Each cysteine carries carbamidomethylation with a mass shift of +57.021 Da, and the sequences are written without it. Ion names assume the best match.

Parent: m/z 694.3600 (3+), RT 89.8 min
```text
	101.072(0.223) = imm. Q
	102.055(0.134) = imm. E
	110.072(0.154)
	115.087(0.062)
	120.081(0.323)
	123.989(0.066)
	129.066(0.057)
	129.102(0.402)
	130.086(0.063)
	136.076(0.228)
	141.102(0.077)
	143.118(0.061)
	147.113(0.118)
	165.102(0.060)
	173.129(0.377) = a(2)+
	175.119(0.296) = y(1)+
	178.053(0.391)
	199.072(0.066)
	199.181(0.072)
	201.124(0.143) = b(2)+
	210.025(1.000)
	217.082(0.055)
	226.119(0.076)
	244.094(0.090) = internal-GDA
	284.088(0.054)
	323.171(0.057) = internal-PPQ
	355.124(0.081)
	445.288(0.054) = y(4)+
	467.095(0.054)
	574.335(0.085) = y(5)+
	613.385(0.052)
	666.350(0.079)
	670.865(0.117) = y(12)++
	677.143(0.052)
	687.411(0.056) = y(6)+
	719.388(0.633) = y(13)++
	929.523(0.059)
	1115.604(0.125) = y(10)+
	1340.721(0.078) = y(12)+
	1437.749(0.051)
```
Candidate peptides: {"SLQGDAAPPQGEELIEAAKR picked at isotope +1": "90%"}
Modified residues: none; Chemical formula: C88H146N26O32; Intensity explained: 39%; Bond coverage: 8 of 19; Measured neutral mass: 2080.058 Da (M+1 peak)

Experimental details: Sample species: Homo sapiens. Recorded for this sample: material: peripheral blood mononuclear cells; treatment: inflammatory stimulation plus dexamethasone; extract: cytoplasmic proteins. The protease used was trypsin. How were the ions fragmented? By HCD.